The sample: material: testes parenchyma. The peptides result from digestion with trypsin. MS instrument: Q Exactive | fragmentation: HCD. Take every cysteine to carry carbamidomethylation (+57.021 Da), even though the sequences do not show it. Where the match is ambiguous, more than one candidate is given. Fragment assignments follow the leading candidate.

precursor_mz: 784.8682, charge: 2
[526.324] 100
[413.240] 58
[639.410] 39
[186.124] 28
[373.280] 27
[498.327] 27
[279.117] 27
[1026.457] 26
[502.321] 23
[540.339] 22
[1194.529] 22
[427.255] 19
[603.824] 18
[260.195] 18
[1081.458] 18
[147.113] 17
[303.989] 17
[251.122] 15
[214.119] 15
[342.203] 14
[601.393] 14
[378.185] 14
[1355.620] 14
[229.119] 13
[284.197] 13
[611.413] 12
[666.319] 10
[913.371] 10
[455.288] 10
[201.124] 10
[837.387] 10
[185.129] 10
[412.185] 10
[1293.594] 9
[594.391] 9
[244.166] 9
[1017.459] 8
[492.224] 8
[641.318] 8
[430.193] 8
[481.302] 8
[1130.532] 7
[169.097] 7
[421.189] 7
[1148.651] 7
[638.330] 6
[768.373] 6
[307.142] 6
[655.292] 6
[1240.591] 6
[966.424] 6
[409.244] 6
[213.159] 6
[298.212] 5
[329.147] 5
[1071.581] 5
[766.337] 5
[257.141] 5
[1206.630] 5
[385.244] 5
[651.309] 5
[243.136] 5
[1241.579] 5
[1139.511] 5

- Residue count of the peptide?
  Peptide length = 13 residues.

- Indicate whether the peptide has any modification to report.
  None.

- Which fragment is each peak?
  y1 +K at 147.113; y2 +C at 307.142; y3 +N at 421.189; y4 +A at 492.224; y5 +Y at 655.292; y7 +EE at 913.371; y8 +L at 1026.457; y10 +TI at 1240.591; y11 +D at 1355.620; b2 +NV at 214.119; b3 +D at 329.147; b4 +T at 430.193; b4-H2O at 412.185; b7-NH3 at 768.373; b10-H2O at 1130.532; a2 at 186.124

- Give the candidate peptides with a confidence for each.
  NVDTILEEYANCK
How sure: 0.99

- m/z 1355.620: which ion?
  You are looking at y11 at m/z 1355.620, which corresponds to the last 11 residues (DTILEEYANCK), charge 1+.